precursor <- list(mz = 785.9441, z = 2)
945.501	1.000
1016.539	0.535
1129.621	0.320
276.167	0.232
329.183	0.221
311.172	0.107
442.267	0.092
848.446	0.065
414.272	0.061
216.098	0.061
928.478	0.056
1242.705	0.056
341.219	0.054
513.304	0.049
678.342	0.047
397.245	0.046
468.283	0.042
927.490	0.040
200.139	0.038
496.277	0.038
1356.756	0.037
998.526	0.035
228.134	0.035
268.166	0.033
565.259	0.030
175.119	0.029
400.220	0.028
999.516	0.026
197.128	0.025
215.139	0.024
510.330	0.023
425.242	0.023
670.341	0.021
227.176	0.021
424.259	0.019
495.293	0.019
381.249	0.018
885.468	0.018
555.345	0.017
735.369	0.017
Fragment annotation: y1 175.12 | y2 276.17 | y5 565.26 | y6 678.34 | y8 848.45 | y9 945.50 | y10 1016.54 | y11 1129.62 | y12 1242.71 | y13 1356.76 | b2 215.14 | b3 329.18 | b4 442.27 | b5 555.35 | y9-H2O 927.49 | y9-NH3 928.48 | y10-H2O 998.53 | y10-NH3 999.52 | b2-H2O 197.13 | b3-H2O 311.17 | b4-H2O 424.26 | b4-NH3 425.24 | a4 414.27 | internal NL-CO 200.14 | internal TN 216.10 | internal LL 227.18 | internal NL 228.13 | internal PGI 268.17 | internal NLL 341.22 | internal PGIL 381.25 | internal PGILS 468.28
Sequences that fit:
1. ITNLLAPGILSSDTR - 99%
Modified residues: none
Molecular formula: C68H119N19O23
Calculated monoisotopic mass: 1569.8726 Da
Explained intensity: 93%
Bond coverage: 10 of 14
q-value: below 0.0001

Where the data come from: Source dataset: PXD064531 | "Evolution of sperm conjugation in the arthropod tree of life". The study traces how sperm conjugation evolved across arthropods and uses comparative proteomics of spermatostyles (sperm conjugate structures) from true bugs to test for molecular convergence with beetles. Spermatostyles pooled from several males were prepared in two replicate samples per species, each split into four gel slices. Experimental condition: organism: Cuerna striata; material: spermatostyles (pooled from several males); extract: SDS-PAGE gel slice, in-gel tryptic digest; fraction: gel slice 4. Enzyme used for proteolysis: trypsin. Spectra from Orbitrap Fusion Lumos.